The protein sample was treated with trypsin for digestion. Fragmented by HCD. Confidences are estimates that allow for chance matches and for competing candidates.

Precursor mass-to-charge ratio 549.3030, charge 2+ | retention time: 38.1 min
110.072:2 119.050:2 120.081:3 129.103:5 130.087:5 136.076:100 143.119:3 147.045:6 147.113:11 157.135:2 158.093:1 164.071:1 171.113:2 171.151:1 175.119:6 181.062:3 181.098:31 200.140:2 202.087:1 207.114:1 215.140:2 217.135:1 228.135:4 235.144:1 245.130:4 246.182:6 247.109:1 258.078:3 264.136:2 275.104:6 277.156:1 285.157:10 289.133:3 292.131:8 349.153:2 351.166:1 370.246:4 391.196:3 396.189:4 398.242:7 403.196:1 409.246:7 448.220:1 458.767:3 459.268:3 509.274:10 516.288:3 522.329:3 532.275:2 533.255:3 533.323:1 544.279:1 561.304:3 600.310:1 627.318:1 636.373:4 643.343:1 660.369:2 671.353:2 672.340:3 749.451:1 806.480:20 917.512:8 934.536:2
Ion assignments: 147.113 [y1 +K], 246.182 [y2 +V], 409.246 [y3 +Y], 522.329 [y4 +L], 636.373 [y5 +N], 749.451 [y6 +L], 806.480 [y7 +G], 934.536 [y8 +Q], 292.131 [b2 +YQ], 349.153 [b3 +G], 129.103 [y1-H2O], 130.087 [y1-NH3], 917.512 [y8-NH3], 275.104 [b2-NH3], 671.353 [b6-H2O], 672.340 [b6-NH3], 264.136 [a2], 143.119 [GL-CO internal], 171.113 [GL internal], 200.140 [LN-CO internal], 228.135 [LN internal], 277.156 [LY internal], 285.157 [GLN internal], 391.196 [NLY internal], 398.242 [GLNL internal], 136.076 [Imm-Y]
Matches:
  YQGLNLYVK - 99%
Calculated mass: 1096.5917 Da
Precursor mass error: -0.2 ppm
Explained intensity: 65%
Cleavages seen: 8 of 8
Precursor neutral mass: 1096.591 Da
Stretches of unproven order: none